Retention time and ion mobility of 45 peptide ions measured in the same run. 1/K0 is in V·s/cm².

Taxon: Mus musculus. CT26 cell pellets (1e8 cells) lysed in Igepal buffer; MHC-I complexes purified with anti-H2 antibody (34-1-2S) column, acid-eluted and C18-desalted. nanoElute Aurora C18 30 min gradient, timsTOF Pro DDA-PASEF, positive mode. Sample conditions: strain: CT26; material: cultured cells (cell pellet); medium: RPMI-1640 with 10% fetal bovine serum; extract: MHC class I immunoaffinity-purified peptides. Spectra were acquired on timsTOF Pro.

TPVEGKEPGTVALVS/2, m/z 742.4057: 17.1 min, 1/K0 1.016
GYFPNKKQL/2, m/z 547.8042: 12.0 min, 1/K0 0.923
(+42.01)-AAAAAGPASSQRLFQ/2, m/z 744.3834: 21.4 min, 1/K0 1.104
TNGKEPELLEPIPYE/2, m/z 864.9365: 23.3 min, 1/K0 1.102
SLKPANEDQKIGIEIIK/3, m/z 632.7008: 17.3 min, 1/K0 0.943
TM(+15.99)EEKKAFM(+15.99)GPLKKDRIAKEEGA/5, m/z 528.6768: 10.0 min, 1/K0 0.849
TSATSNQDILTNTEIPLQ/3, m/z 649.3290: 25.3 min, 1/K0 0.905
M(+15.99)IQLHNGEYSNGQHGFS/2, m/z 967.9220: 13.5 min, 1/K0 1.190
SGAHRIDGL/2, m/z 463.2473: 9.4 min, 1/K0 0.805
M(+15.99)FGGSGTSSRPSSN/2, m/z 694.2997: 9.3 min, 1/K0 0.961
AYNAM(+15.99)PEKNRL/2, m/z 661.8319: 9.8 min, 1/K0 1.006
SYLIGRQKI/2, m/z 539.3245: 13.3 min, 1/K0 0.942
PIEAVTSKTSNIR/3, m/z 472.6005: 15.7 min, 1/K0 0.837
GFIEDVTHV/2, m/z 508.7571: 22.1 min, 1/K0 0.834
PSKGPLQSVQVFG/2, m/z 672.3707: 20.9 min, 1/K0 1.046
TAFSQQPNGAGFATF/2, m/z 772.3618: 24.6 min, 1/K0 1.033
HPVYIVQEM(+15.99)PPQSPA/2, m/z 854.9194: 17.2 min, 1/K0 1.090
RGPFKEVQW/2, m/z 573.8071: 17.2 min, 1/K0 0.910
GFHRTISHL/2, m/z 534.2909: 9.6 min, 1/K0 0.903
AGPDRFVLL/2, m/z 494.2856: 23.3 min, 1/K0 0.856
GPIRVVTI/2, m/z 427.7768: 19.5 min, 1/K0 0.783
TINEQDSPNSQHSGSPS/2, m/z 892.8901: 9.6 min, 1/K0 1.071
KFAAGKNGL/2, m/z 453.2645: 3.8 min, 1/K0 0.852
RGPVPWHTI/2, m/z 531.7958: 15.3 min, 1/K0 0.888
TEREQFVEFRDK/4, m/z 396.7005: 12.4 min, 1/K0 0.758
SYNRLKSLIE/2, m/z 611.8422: 17.4 min, 1/K0 0.962
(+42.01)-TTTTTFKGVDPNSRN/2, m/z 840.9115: 15.4 min, 1/K0 1.117
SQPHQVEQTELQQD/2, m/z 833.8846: 11.8 min, 1/K0 1.073
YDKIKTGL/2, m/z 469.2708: 14.0 min, 1/K0 0.856
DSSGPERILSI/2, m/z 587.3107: 22.6 min, 1/K0 0.908
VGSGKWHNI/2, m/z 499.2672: 10.3 min, 1/K0 0.857
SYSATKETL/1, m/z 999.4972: 11.4 min, 1/K0 1.077
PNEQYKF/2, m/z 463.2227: 16.4 min, 1/K0 0.809
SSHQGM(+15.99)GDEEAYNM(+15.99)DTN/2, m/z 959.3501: 9.7 min, 1/K0 1.121
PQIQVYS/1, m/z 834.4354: 15.6 min, 1/K0 1.153
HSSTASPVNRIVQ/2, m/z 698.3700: 11.6 min, 1/K0 0.976
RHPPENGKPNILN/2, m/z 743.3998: 9.4 min, 1/K0 1.035
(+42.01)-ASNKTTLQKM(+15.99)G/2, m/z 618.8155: 8.9 min, 1/K0 0.930
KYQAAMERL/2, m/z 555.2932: 11.5 min, 1/K0 0.907
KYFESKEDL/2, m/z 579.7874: 12.4 min, 1/K0 0.917
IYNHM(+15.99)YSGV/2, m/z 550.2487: 11.8 min, 1/K0 0.900
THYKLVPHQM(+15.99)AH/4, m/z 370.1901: 3.3 min, 1/K0 0.733
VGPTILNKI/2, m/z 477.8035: 20.1 min, 1/K0 0.835
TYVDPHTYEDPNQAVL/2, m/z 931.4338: 20.7 min, 1/K0 1.130
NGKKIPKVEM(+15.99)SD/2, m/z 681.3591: 3.2 min, 1/K0 0.984